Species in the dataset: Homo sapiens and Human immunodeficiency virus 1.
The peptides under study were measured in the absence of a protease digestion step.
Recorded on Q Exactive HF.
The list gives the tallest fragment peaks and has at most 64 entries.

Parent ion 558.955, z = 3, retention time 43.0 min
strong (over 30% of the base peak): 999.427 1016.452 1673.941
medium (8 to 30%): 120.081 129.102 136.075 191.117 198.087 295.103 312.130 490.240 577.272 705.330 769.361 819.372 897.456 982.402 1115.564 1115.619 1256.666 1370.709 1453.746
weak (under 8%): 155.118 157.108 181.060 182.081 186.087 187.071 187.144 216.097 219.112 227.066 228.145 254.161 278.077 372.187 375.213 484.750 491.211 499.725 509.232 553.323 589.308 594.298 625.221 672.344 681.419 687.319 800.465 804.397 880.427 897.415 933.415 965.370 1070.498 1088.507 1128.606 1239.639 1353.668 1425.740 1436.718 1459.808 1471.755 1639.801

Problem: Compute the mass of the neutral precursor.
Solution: 1673.843 Da, obtained as 3 × (m/z − 1.00728).

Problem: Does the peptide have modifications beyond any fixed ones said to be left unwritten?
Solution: No, none.

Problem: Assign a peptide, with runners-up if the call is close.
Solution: RPLWKHYFQNTQG - almost certain

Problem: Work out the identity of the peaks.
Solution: 120.081 = imm(F) | 136.075 = imm(Y) | 186.087 = y2-18 | 187.071 = y2-17 | 254.161 = b2 | 553.323 = b4 | 681.419 = b5 | 800.465 = b6-18 | 1128.606 = b8 | 1239.639 = b9-17 | 1256.666 = b9 | 1370.709 = b10 | 1453.746 = b11-18 | 1471.755 = b11

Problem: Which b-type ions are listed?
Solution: b2, b4, b5, b8, b9, b10 and b11.